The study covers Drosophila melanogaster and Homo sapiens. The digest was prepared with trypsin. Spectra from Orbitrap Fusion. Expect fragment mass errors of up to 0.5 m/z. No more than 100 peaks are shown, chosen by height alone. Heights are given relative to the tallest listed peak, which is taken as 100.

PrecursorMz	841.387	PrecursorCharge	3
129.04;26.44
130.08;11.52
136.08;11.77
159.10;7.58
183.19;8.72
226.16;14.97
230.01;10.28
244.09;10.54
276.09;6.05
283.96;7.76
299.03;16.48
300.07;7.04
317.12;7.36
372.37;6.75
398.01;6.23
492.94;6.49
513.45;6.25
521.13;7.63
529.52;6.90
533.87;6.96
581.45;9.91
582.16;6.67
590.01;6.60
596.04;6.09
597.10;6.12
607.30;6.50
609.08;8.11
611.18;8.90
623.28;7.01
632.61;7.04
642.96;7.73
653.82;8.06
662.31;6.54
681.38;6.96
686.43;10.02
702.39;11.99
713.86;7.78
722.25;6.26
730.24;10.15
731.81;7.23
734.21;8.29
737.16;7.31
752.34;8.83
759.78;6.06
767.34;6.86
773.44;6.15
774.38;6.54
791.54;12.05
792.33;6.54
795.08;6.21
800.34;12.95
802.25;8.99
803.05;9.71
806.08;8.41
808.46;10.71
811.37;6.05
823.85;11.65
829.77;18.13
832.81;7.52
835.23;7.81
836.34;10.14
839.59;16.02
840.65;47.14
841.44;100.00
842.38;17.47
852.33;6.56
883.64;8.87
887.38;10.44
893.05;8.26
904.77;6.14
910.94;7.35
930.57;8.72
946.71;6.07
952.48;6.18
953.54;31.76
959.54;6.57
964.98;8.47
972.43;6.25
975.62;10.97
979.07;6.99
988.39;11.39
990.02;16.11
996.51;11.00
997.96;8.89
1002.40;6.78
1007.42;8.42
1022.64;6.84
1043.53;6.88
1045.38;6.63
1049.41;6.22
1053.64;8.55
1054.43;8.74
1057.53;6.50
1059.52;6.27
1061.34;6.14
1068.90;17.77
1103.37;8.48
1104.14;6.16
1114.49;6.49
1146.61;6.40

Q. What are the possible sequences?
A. DNSVNSPLYMHHSM[Oxidation]SPSLNFTK
Conf.: high
Also possible: DNSVNSPLYM[Oxidation]HHSMSPSLNFTK (very low)

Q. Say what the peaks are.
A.
129.04 → y1-H2O
136.08 → immonium Y
230.01 → b2
317.12 → b3
803.05 → y21+++
953.54 → y16++
972.43 → b9-H2O
1007.42 → b18++
1103.37 → y19++ or b10-H2O

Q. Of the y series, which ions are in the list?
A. y16 and y21.

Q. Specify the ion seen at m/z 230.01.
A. m/z: 230.01 | Ion: b2 | Description: the first 2 residues (DN), charge 1+

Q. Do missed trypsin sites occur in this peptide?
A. No.